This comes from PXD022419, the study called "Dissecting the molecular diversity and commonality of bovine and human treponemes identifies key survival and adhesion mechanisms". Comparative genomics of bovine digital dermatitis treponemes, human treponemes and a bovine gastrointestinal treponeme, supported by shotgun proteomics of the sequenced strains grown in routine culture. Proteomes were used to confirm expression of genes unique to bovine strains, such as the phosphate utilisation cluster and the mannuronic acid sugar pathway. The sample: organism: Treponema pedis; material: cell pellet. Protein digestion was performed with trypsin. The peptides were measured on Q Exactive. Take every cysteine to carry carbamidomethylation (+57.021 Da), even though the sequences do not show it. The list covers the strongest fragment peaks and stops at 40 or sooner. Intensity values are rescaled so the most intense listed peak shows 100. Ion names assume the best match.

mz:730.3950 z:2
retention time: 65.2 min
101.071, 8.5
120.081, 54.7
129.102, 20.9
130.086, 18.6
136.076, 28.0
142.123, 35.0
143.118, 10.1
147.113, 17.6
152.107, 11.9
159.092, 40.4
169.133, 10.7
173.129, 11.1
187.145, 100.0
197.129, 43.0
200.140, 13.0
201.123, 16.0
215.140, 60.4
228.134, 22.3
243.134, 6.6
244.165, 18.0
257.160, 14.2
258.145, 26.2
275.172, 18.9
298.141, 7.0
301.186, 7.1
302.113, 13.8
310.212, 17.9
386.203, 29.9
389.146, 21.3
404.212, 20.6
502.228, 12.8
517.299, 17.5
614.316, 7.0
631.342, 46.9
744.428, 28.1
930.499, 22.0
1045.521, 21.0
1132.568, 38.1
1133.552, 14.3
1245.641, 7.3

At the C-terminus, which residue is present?
Lysine, K.

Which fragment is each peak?
- Q immonium, 101.071
- y(1)-H2O, 129.102
- y(1)-NH3, 130.086
- y(1), 147.113
- W immonium, 159.092
- internal-LS-CO, 173.129
- a(2), 187.145
- b(2)-H2O, 197.129
- internal-LN-CO, 200.140
- internal-LS, 201.123
- b(2), 215.140
- internal-LN, 228.134
- internal-IE, 243.134
- y(2)-H2O, 257.160
- y(2)-NH3, 258.145
- y(2), 275.172
- internal-DW, 302.113
- b(3)-H2O, 310.212
- y(3)-H2O, 386.203
- internal-SDW, 389.146
- y(3), 404.212
- internal-LSDW, 502.228
- y(4), 517.299
- y(5)-NH3, 614.316
- y(5), 631.342
- y(6), 744.428
- y(7), 930.499
- y(8), 1045.521
- y(9), 1132.568
- y(10), 1245.641

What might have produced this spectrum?
  LTLSDWLNIEQK: confident, 99%

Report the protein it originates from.
Carbon starvation protein CstA (TPE_1676, S6A0F6, Treponema pedis), residues 347 to 358.

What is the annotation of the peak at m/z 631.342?
That peak, m/z 631.342, is y(5): the last 5 residues (NIEQK), charge 1+.